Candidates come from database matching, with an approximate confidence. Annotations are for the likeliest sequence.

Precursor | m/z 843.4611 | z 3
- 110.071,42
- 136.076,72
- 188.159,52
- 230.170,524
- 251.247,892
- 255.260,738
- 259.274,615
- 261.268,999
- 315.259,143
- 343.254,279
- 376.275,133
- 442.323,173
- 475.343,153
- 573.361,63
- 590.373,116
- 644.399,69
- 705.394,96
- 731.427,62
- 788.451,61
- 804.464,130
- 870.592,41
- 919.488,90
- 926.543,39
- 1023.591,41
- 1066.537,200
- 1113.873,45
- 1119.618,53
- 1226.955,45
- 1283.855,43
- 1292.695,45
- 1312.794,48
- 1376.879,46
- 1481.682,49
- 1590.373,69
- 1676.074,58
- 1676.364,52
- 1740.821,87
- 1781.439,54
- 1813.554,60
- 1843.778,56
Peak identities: imm. Y (136.076) | cleaved tag (230.170) | a1 (315.259) | b1 (343.254) | y1 (376.275) | b2 (442.323) | y2 (475.343) | b3 (573.361) | y3 (590.373) | b4 (644.399) | y4 (705.394) | b5 (731.427) | b6 (788.451) | y5 (804.464) | y6 (919.488) | b8 (1066.537)
Interpretation: [TMT6plex]-LVMASGYDWK[TMT6plex]DVDDVK[TMT6plex], firm
Mods: a TMT 6/10/11-plex tag on the N-terminus, a TMT 6/10/11-plex tag on K10 and a TMT 6/10/11-plex tag on K16 | Molecular formula: C106[13C]12H185N22[15N]3O33S | Share of listed intensity explained: 36% | Backbone bonds with an ion: 13 of 15 | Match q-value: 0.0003 | From protein: Arachidonate 5-lipoxygenase (MGAL_10B062342, A0A8B6CA31) | Species: Mytilus galloprovincialis

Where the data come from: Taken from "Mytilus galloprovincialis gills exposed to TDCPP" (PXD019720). Organism(s): Mytilus galloprovincialis. Conditions of this sample: run type: fraction series; material: gills; mixed conditions: control, solvent control (acetone) and TDCPP 10 µg/L at 7 and 28 days; extract: high pH reversed-phase peptide fraction; fraction: fraction 5. Enzyme: trypsin. Instrument | LTQ Orbitrap Elite.